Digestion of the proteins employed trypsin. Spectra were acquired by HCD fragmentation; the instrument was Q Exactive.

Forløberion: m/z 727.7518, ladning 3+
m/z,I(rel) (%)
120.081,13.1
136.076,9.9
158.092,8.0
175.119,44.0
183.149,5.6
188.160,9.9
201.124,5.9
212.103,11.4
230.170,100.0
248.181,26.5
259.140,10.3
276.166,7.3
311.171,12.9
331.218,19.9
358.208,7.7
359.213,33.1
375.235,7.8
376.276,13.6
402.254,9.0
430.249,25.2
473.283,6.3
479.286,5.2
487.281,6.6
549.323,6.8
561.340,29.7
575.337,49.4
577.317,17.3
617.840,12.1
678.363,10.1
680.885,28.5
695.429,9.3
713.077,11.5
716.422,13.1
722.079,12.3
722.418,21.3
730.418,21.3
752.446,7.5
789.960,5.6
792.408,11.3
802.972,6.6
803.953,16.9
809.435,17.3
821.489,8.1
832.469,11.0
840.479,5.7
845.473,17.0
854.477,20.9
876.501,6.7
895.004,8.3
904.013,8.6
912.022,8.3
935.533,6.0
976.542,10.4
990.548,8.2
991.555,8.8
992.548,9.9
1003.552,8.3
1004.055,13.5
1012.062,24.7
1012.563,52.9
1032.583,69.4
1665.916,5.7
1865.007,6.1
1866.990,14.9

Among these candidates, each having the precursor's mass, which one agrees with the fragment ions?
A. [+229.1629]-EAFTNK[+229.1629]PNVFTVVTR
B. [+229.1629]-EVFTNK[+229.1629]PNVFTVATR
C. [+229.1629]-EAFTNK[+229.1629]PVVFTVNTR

A fits best. Per candidate, the matched b and y ions number 23 for A, 5 for B and 16 for C.

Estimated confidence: confident
Peak assignments: F immonium = 120.081, y1-NH3 = 158.092, y1 = 175.119, internal TV = 201.124, internal PN = 212.103, tag ion = 230.170, y2-NH3 = 259.140, y2 = 276.166, internal PNV = 311.171, a1 = 331.218, y3-NH3 = 358.208, b1 = 359.213, y3 = 375.235, a2 = 402.254, b2 = 430.249, a3 = 549.323, b6^2 = 575.337, b3 = 577.317, b4 = 678.363, b8^2 = 680.885, y10^2 = 695.429, precursor-NH3^3 = 722.079, y6 = 722.418, b9^2 = 730.418, y11^2 = 752.446, b5 = 792.408, y12^2 = 802.972, b10^2 = 803.953, y7 = 821.489, b11-H2O^2 = 845.473, b11^2 = 854.477, y13^2 = 876.501, b12-H2O^2 = 895.004, b12^2 = 904.013, y14^2 = 912.022, y8 = 935.533, y9 = 1032.583